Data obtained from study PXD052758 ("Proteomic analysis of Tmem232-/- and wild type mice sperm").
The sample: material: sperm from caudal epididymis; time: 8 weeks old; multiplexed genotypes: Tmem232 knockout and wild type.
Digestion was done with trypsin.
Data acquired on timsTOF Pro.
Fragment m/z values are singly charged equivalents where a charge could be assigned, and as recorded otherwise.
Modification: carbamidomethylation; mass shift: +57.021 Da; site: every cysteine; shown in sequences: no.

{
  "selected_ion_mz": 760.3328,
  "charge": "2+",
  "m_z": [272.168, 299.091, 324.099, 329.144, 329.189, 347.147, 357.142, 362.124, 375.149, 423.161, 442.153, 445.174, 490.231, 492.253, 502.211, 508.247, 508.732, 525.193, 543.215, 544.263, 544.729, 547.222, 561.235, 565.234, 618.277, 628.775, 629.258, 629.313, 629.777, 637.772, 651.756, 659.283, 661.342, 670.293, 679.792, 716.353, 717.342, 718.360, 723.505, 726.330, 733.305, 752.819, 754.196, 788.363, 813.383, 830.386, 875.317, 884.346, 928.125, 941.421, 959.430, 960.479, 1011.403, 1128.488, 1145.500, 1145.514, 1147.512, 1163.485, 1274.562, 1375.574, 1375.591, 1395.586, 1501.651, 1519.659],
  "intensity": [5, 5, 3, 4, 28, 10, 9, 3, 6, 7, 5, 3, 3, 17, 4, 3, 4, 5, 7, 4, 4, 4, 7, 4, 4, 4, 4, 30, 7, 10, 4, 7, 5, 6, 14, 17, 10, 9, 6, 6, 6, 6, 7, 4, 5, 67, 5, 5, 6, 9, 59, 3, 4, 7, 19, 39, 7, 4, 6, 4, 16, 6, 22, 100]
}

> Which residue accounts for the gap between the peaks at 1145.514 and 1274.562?
The distance between the peaks is 129.048, which fits the residue mass of glutamate (E), 129.043.

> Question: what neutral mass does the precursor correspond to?
M = (m/z − 1.00728) × 2 = 1518.651 Da.

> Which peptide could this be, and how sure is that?
GSTEWENSHYGPR
Confidence: firm

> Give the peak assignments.
272.168 = y2, 329.189 = y3, 357.142 = b4-18, 375.149 = b4, 492.253 = y4, 543.215 = b5-18, 561.235 = b5, 628.775 = y10-18^2+, 629.258 = y10-17^2+, 629.313 = y5, 637.772 = y10^2+, 679.792 = y11-17^2+, 716.353 = y6, 830.386 = y7, 941.421 = y8-18, 959.430 = y8, 1128.488 = y9-17, 1145.514 = y9, 1274.562 = y10, 1375.591 = y11

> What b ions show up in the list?
b4 and b5.

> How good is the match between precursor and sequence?
Calculated m/z: 760.3317; error: +1.5 ppm.